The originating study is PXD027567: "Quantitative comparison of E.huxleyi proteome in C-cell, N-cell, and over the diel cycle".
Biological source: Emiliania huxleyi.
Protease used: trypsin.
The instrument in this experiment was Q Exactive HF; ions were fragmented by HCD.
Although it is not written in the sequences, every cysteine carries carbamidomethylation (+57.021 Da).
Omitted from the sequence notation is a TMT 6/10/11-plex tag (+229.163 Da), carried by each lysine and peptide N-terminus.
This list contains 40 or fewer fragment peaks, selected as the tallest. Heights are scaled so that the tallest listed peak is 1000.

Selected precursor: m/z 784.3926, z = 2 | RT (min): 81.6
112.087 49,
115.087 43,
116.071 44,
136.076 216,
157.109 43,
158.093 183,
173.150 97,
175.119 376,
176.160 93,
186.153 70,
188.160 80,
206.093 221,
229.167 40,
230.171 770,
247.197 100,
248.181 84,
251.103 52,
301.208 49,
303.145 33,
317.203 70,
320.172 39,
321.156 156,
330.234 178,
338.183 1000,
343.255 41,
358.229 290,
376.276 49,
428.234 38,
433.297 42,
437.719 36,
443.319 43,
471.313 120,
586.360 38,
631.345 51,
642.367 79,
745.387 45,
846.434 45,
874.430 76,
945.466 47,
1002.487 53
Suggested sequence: QLCNEAGLDYR
Confidence: secure
Alternative assignments: nothing close
Modifications: only the fixed ones
Molecular formula: C63[13C]4H107N18[15N]O22S
Calculated mass: 1566.7663 Da
Precursor mass error: +2.8 ppm
Matched intensity: 73%
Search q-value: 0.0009
Precursor neutral mass: 1566.771 Da
What each peak is: 175.12 (y1), 338.18 (y2), 358.23 (b1), 471.31 (b2), 631.35 (b3), 745.39 (b4), 874.43 (b5), 945.47 (b6), 1002.49 (b7), 157.11 (y1-18), 158.09 (y1-17), 320.17 (y2-18), 321.16 (y2-17), 330.23 (a1), 443.32 (a2), 846.43 (a5), 112.09 (immonium R-17), 136.08 (immonium Y), 230.17 (tag ion)